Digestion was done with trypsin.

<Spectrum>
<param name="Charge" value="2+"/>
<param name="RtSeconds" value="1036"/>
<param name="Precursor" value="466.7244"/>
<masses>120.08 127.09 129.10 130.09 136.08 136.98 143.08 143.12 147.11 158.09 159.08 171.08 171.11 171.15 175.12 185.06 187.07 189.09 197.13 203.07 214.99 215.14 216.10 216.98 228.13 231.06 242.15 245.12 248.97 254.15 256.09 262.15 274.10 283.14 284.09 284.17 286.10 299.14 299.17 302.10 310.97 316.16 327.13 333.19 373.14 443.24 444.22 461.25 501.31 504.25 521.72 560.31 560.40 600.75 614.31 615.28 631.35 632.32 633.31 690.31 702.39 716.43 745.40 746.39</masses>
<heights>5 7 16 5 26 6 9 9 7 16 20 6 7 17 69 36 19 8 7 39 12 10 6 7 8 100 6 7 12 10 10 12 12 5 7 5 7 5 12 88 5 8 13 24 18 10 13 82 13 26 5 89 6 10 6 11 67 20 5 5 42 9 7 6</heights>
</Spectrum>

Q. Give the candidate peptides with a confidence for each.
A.
#1 DDAAVQASR, 99%

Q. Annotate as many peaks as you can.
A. 175.12 [y1], 262.15 [y2], 333.19 [y3], 461.25 [y4], 560.31 [y5], 631.35 [y6], 702.39 [y7], 231.06 [b2], 302.10 [b3], 373.14 [b4], 158.09 [y1-NH3], 245.12 [y2-NH3], 316.16 [y3-NH3], 443.24 [y4-H2O], 444.22 [y4-NH3], 284.09 [b3-H2O], 203.07 [a2], 274.10 [a3], 143.08 [internal AA], 143.12 [internal AV-CO], 159.08 [internal AS], 171.11 [internal AV], 187.07 [internal DA], 228.13 [internal VQ], 242.15 [internal AAV], 299.17 [internal AVQ]

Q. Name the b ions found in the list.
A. b2, b3 and b4.

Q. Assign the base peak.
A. m/z 231.06 = b2; the first 2 residues (DD), charge 1+.